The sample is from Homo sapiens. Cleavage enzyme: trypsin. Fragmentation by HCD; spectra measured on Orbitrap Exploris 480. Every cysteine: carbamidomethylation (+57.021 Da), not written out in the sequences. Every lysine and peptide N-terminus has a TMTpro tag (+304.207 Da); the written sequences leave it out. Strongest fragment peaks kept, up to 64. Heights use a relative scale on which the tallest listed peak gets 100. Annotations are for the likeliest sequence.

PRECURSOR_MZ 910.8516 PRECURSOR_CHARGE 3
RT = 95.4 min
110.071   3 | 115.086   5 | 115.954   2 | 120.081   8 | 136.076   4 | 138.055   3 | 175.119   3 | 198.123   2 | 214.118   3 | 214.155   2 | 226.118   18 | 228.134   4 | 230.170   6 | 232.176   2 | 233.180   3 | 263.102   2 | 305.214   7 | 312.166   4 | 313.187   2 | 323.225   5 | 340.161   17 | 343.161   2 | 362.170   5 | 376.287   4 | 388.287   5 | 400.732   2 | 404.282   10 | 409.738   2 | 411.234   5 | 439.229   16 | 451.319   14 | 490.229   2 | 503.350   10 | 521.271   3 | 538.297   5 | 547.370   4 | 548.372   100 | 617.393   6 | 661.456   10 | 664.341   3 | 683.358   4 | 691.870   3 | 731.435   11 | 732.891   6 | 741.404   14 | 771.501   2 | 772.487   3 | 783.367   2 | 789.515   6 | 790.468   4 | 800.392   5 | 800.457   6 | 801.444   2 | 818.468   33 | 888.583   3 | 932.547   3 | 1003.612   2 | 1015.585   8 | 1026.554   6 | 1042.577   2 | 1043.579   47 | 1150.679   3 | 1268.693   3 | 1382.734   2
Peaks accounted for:
ion	m/z
y2	548.37
b7	1043.58
b5	818.47
internal PQ	226.12
internal PQN	340.16
internal PQNV	439.23
y1	451.32
b4	731.44
b1	404.28
y3	661.46
b2	503.35
a7	1015.59
immonium F	120.08
cleaved tag	305.21
b7-NH3	1026.55
b3	617.39
y4	789.52
b5-H2O	800.46
internal VFD	362.17
internal PQNVV	538.30
a5	790.47
a1	376.29
internal VQ	228.13
internal PQPQNV	664.34
y4-NH3	772.49
y7	1150.68
b9	1268.69
y5	888.58
internal VN	214.12
y6	1003.61
internal PQ-CO	198.12
internal FDVQ	490.23
internal FD	263.10
internal DVQ	343.16
internal NVV	313.19
b10	1382.73
y4-H2O	771.50
b5-NH3	801.44
Suggested sequence: VVNNSPQPQNVVFDVQIPK
Estimated confidence: almost certain
Other possibilities: -
PTMs: only the fixed ones
Precursor error: -1.2 ppm
Share of listed intensity explained: 79%
Bond coverage: 15 of 18
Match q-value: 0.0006
Species: Homo sapiens
Order taken from the database: P6-Q7, P8-Q9